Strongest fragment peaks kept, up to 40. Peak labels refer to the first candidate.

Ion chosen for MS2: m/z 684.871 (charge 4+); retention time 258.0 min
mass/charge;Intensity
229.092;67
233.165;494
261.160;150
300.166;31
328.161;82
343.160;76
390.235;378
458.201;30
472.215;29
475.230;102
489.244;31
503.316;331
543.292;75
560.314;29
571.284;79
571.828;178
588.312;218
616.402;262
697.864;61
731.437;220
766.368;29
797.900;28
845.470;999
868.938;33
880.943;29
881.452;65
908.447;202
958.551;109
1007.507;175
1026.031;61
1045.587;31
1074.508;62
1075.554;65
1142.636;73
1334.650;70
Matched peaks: 229.092 internal GGN, 233.165 a2, 261.160 b2, 300.166 b3-H2O, 328.161 internal GGNV, 343.160 internal IND, 390.235 y4, 472.215 b5-NH3, 489.244 b5, 503.316 y5, 560.314 a6, 571.284 b6-NH3, 571.828 y11++, 588.312 b6, 616.402 y6, 731.437 y7, 797.900 b16++, 845.470 y8, 880.943 b18-H2O++, 881.452 b18-NH3++, 958.551 y9, 1045.587 y10, 1142.636 y11
Peptide: IFGGNVVAAISHLGEEPSINDLIGSVK, fairly confident
Modifications: none; Explained intensity: 81%; Backbone bonds with an ion: 11 of 26; Protein: ATP synthase gamma chain (atpG, Q88BX3); Location: 128-154; Species: Pseudomonas putida; Observed mass: 2735.455 Da; Stretches of unproven order: I1-F2, G3-N5, V7-E16, G24-K27

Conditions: Organism: Pseudomonas putida KT2440. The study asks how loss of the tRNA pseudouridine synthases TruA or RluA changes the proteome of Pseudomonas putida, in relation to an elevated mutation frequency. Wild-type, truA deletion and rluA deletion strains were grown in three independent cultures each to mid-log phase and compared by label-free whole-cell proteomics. Sample details: strain: PaW85 (KT2440 isogenic); material: whole cells; genotype: wild type; medium: M9 glucose + casamino acids; time: mid-log phase. Enzymatic digestion was performed using trypsin. Instrument: LTQ Orbitrap XL.